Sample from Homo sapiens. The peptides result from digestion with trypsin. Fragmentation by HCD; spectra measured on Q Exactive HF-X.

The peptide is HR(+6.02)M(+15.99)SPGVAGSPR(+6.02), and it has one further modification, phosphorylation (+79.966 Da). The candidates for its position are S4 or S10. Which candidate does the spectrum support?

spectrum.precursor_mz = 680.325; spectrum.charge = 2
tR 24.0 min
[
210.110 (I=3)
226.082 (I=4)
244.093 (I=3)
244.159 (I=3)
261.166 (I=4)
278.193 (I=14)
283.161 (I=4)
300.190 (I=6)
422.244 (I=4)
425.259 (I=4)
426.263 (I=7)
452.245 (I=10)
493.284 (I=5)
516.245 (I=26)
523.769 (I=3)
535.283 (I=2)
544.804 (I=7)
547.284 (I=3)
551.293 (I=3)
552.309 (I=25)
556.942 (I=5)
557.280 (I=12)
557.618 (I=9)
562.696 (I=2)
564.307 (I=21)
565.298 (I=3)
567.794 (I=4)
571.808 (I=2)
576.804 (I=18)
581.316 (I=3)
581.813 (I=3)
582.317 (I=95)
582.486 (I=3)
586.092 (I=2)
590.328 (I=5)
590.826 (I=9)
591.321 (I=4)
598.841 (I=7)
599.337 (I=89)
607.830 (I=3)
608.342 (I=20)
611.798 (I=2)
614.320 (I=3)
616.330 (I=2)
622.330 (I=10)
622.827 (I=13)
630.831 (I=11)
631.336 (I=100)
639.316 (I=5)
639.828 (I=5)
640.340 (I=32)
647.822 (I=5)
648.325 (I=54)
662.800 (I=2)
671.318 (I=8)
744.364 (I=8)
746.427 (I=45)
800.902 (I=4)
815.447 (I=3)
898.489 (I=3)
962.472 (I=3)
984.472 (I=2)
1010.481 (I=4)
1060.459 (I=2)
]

The peptide is HR(+6.02)M(+15.99)S(+79.97)PGVAGSPR(+6.02); the site is S4. y4 at 422.244, y5 at 493.284 and y8 at 746.427 can be explained by S4 but not by S10.

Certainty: 0.99
Annotated peaks: precursor-98^2 = 631.336 | precursor-64^2 = 648.325 | y8 = 746.427 | b4-98 = 516.245 | y2 = 278.193 | precursor-18^2 = 671.318 | b2 = 300.190 | y5 = 493.284 | y2-17 = 261.166 | b2-17 = 283.161 | y4 = 422.244 | y10-98 = 962.472 | y9-98 = 815.447 | b10-98 = 984.472 | y11^2 = 611.798 | y10 = 1060.459